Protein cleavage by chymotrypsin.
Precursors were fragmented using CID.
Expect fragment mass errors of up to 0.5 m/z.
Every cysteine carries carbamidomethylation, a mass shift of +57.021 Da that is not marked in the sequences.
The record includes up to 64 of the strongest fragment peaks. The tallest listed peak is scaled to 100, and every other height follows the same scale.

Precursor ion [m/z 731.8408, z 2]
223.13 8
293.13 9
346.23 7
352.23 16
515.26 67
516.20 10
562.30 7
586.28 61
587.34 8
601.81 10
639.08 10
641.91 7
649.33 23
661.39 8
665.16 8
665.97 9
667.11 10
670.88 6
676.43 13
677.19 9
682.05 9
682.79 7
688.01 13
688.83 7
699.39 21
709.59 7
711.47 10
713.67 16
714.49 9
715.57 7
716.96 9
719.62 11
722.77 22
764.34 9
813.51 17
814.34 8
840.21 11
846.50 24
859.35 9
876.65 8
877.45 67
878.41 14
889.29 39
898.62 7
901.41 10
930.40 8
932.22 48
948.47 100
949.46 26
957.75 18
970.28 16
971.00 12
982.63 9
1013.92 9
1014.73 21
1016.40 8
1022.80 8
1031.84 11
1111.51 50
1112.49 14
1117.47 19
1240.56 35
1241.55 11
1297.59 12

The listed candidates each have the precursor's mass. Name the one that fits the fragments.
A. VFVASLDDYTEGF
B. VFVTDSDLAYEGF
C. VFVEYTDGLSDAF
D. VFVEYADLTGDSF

The answer is B. Counting the matched b and y ions gives 8 for A, 18 for B, 5 for C and 5 for D.

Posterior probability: 0.99
Peak annotations: {"b9": 948.47, "b8": 877.45, "y4": 515.26, "y5": 586.28, "b10": 1111.51, "b11": 1240.56, "b9 13C": 949.46, "b6": 649.33, "precursor-H2O++": 722.77, "y6": 699.39, "y10": 1117.47, "y3": 352.23, "b8 13C": 878.41, "b10 13C": 1112.49, "b12": 1297.59, "b11 13C": 1241.55, "y8": 901.41, "y4 13C": 516.20, "b8-H2O": 859.35, "b7": 764.34, "b9-H2O": 930.40, "y9": 1016.40, "y5 13C": 587.34, "y2": 223.13, "b3": 346.23, "b5": 562.30}